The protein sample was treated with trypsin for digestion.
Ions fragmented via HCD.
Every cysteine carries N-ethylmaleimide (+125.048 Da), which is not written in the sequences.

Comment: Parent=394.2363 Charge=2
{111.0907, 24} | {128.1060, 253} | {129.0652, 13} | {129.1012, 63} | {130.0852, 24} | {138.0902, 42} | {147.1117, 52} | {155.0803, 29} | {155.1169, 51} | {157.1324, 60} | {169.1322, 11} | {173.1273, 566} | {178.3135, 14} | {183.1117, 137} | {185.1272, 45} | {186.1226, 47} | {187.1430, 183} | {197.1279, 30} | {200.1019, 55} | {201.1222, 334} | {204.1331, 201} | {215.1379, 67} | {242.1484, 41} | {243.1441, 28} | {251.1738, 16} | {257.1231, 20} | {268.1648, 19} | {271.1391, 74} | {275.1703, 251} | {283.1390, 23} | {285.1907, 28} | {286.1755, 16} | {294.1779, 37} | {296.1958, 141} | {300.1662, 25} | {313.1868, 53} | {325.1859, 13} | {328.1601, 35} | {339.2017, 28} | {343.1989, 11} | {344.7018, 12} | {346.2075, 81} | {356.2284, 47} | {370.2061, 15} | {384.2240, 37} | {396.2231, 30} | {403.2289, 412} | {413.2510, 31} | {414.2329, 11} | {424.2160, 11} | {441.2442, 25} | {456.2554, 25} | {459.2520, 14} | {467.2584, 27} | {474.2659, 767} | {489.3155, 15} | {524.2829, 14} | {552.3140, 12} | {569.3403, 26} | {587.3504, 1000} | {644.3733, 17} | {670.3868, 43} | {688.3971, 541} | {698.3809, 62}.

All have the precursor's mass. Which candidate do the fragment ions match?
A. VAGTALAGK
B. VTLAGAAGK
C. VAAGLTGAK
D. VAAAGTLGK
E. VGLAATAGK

Selected: B, VTLAGAAGK. Matched ions (b and y): 5 for A, 11 for B, 5 for C, 7 for D and 5 for E.

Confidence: 0.99
Peaks accounted for:
587.3504,y7
474.2659,y6
173.1273,a2
688.3971,y8
403.2289,y5
201.1222,b2
275.1703,y3
204.1331,y2
187.1430,internal TL-CO
296.1958,b3-H2O
183.1117,b2-H2O
346.2075,y4
271.1391,internal AGAA
215.1379,internal TL
129.1012,y1-H2O
157.1324,internal LA-CO
200.1019,internal AGA
313.1868,internal LAGA
147.1117,y1
186.1226,y2-H2O
185.1272,internal LA
670.3868,y8-H2O
242.1484,internal LAG
294.1779,y7²⁺
197.1279,internal TL-H2O
130.0852,y1-NH3
257.1231,internal GAAG
268.1648,internal TLA-H2O
286.1755,internal TLA
129.0652,internal AG
344.7018,y8²⁺
343.1989,internal TLAG